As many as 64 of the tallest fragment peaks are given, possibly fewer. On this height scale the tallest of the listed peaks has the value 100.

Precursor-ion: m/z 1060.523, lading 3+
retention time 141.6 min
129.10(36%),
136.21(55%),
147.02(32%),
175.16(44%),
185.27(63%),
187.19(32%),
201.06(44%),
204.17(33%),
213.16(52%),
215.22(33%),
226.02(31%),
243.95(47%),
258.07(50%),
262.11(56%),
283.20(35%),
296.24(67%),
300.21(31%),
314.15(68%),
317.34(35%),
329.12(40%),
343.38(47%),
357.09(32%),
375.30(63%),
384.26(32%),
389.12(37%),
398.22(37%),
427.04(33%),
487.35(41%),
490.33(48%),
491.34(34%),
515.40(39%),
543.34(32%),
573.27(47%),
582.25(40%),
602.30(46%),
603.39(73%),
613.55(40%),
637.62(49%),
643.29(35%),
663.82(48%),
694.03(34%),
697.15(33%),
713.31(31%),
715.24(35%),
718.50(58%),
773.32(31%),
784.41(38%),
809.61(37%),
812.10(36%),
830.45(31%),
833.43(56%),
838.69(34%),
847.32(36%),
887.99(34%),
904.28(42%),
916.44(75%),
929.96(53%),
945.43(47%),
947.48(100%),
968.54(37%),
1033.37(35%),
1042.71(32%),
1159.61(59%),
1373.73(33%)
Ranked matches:
#1 IVTFDGDKEEAC[+57.0215]AGEAITLVLNDDIDISR (90%)
#2 IVTFNGDKEEAC[+57.0215]AGEAITLVLNDDIDISR picked at isotope +1 (10%)
The fragments do not clearly separate these candidates.
Chemical formula: C135H219N35O51S
Explained intensity: 34%
Backbone bonds with an ion: 14 of 28
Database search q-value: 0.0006
Labelled peaks for the first candidate:
y1 175.16
y2 262.11
y3 375.30
y4 490.33
y5 603.39
y6 718.50
y7 833.43
y8 947.48
y10 1159.61
y12 1373.73
b2 213.16
b3 314.15
b15++ 812.10
b16++ 847.32
b17++ 904.28
b3-H2O 296.24
a2 185.27

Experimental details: The sample: organism: Salmonella enterica serovar Typhimurium; material: cells; medium: M9CA medium with glucose. The protease here was trypsin. Mass spectrometer used: Orbitrap Fusion Lumos. Fragment masses are of low resolution, good to about 0.5 m/z.